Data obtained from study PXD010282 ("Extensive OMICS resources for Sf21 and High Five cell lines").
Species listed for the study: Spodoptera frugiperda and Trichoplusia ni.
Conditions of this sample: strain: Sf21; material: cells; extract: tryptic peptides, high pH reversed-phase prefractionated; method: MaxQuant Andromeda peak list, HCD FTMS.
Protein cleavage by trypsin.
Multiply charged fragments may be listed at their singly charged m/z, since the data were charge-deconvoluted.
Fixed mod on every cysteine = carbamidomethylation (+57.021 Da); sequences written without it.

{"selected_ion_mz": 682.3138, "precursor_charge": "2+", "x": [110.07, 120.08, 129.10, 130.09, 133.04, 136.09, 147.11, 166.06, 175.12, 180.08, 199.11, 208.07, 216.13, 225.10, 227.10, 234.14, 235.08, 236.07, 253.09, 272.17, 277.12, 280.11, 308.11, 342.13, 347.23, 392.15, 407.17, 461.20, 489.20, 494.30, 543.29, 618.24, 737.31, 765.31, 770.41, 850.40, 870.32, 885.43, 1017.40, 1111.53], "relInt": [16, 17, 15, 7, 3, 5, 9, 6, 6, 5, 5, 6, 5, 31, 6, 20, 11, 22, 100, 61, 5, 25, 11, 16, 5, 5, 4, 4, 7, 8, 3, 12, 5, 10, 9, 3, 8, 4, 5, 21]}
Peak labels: imm H at 110.07, imm F at 120.08, y1-H2O at 129.10, y1-NH3 at 130.09, y1 at 147.11, internal-PE-CO at 199.11, y2-H2O at 216.13, a2 at 225.10, internal-PE at 227.10, y2 at 234.14, b2-H2O at 235.08, b2 at 253.09, internal-FE at 277.12, internal-PED at 342.13, y3 at 347.23, internal-EDF at 392.15, internal-PEDF at 489.20, y4 at 494.30, internal-PEDFE at 618.24, internal-PEDFEF at 765.31, y6 at 770.41, b7 at 870.32, y7 at 885.43, b8 at 1017.40, y9 at 1111.53
Putative peptide: DHPEDFEFLSK, almost certain, 99%
Modified residues: none
Elemental formula: C62H86N14O21
Calculated monoisotopic mass: 1362.6092 Da
Error: +2.8 ppm
Matched intensity: 68%
Cleavages seen: 7 of 10
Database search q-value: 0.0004
Protein's organism: Spodoptera frugiperda
Precursor neutral mass: 1362.613 Da
Residues the ladder does not order: D1-H2, P3-E4, F6-E7